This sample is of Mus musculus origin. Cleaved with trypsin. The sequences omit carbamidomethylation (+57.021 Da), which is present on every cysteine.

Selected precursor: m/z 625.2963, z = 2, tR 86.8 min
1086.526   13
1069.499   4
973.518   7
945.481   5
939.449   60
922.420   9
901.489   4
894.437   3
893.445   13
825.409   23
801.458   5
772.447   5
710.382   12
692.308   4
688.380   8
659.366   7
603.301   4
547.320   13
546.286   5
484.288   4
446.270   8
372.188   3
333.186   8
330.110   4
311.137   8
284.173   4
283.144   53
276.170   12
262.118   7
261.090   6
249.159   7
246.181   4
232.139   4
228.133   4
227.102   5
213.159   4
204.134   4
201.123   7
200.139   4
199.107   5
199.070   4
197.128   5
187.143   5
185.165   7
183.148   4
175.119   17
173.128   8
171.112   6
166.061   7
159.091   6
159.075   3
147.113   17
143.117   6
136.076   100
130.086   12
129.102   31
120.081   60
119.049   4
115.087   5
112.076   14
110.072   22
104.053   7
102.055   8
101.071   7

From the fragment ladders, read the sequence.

Since the precursor at m/z 625.2963 has charge 2+, its neutral mass is 1248.578 Da.

y series, reading in from the C-terminus, initial value water plus a proton (19.018):
y1 175.119: +156.101 = R
y2 232.139: +57.020 = G
y3 333.186: +101.047 = T
y4 446.270: +113.084 = L/I
y5 547.320: +101.050 = T
y6 710.382: +163.062 = Y
y7 825.409: +115.027 = tentatively D
y8 939.449: +114.040 = N
y9 1086.526: +147.077 = F
Gap from the last y ion to MH+: 163.06 = Y

These steps get as far as YFN{115.027}YTLTGR, leaving the gaps open. L stands for leucine or isoleucine, which have the same mass.

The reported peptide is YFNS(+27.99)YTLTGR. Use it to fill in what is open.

115.027 Da is S(+27.99), whose residues add up to 115.027.
Calculated mass 1248.578 Da; observed 1248.578 Da.

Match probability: 90%
Assignments: F immonium at 120.081, Y immonium at 136.076, int. TG at 159.075, y(1) at 175.119, y(2) at 232.139, int. FN at 262.118, a(2) at 283.144, b(2) at 311.137, y(3) at 333.186, y(4) at 446.270, y(5) at 547.320, y(6) at 710.382, y(7) at 825.409, y(8)-NH3 at 922.420, y(8) at 939.449, y(9)-NH3 at 1069.499, y(9) at 1086.526